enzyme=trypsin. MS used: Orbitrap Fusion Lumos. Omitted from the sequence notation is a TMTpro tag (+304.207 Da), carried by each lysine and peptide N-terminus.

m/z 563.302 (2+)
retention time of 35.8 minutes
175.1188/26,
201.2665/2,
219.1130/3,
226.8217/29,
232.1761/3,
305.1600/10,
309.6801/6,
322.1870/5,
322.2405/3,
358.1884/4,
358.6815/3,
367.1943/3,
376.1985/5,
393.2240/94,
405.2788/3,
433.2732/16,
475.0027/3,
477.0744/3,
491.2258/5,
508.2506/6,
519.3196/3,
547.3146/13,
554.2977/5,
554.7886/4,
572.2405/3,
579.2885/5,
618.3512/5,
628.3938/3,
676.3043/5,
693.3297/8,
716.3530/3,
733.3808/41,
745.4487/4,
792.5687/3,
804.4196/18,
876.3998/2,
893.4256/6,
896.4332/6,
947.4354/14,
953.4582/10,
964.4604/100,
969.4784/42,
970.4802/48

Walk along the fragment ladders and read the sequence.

Precursor m/z 563.302, charge 2+, neutral mass 1124.589 Da.

The y series goes from the C-terminus, and its starting value is water plus a proton (19.018):
y1 175.1188: +156.1010 = R
y2 322.1870: +147.0682 = F
y3 393.2240: +71.0370 = A
y4 508.2506: +115.0266 = D
y5 579.2885: +71.0379 = A
y6 693.3297: +114.0412 = N
From the final y ion to the full peptide (MH+): 432.27 = Q with the terminal +304.21

Series: b; read from: N-terminus; start: a proton (1.007):
b1 433.2732: +432.2659 = Q with the terminal +304.21
b2 547.3146: +114.0414 = N
b3 618.3512: +71.0366 = A
b4 733.3808: +115.0296 = D
b5 804.4196: +71.0388 = A
Interval from the last b ion to the full peptide (MH+ less H2O): 303.17 = a mass that would fit F + R

Match = QNADAFR, mass (calc.) = 1124.590 Da.

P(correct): 99%
Annotated peaks: 175.1188 = y1+, 219.1130 = internal AF, 305.1600 = y2-NH3+, 322.1870 = y2+, 376.1985 = y3-NH3+, 393.2240 = y3+, 405.2788 = a1+, 433.2732 = b1+, 491.2258 = y4-NH3+, 508.2506 = y4+, 519.3196 = a2+, 547.3146 = b2+, 554.2977 = parent-H2O++, 554.7886 = parent-NH3++, 579.2885 = y5+, 618.3512 = b3+, 676.3043 = y6-NH3+, 693.3297 = y6+, 716.3530 = b4-NH3+, 733.3808 = b4+, 804.4196 = b5+